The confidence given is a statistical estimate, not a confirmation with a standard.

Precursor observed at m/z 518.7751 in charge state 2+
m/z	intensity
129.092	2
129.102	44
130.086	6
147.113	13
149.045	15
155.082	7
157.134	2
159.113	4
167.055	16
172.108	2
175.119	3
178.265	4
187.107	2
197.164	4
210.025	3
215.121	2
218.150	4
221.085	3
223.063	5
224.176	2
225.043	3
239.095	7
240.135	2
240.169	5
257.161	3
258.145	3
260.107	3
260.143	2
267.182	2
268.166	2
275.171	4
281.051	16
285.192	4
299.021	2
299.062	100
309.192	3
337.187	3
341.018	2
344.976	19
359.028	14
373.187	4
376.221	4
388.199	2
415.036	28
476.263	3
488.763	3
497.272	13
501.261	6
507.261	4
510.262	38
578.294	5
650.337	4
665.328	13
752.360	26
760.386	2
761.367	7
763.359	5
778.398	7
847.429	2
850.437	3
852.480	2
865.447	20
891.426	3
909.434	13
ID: [Carbamyl]-KLSSAMSAAK
Match confidence: 0.80
Could also be: K[Carbamyl]LSSAMSAAK, 0.10
The fragments leave the site open.
Protein match: Malate dehydrogenase, cytoplasmic (Mdh1, P14152)
Observed mass: 1035.536 Da
Peak annotations (best match):
ion	m/z
y1-H2O	129.102
p-NH3²⁺	510.262
y8	752.360
y9	865.447
y7	665.328
y1	147.113
y1-NH3	130.086
y6	578.294
y4	376.221
b2	285.192
y2	218.150
y5	507.261
b2-NH3	268.166
b1	172.108
b2-H2O	267.182
y9-H2O	847.429

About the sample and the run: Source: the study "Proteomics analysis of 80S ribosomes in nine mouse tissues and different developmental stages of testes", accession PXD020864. The sample was sourced from Mus musculus. Sample conditions: material: liver; time: adult; extract: 80S ribosome (monosome) proteins. Enzymatic digestion was performed using trypsin. These are HCD spectra acquired on Orbitrap Fusion Lumos.